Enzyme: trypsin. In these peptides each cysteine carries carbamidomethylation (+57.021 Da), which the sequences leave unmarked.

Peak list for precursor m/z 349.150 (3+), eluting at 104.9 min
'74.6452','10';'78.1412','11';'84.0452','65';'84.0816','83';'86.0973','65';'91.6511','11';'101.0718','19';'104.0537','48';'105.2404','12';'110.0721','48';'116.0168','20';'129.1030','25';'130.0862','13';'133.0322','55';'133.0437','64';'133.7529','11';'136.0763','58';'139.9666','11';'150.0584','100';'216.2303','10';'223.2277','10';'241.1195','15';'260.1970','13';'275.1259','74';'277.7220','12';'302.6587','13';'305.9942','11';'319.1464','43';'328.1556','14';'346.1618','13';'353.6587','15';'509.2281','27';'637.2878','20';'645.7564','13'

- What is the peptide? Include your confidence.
  HHAYQCVM [very strong, 99%]

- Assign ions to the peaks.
  - immonium Q-NH3, 84.0452
- immonium Q, 101.0718
- immonium M, 104.0537
- immonium H, 110.0721
- immonium C(cam), 133.0437
- immonium Y, 136.0763
- y1, 150.0584
- b2, 275.1259
- b5++, 319.1464
- b3-H2O, 328.1556
- b3, 346.1618
- b4, 509.2281
- b5, 637.2878

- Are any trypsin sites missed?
  The peptide contains none.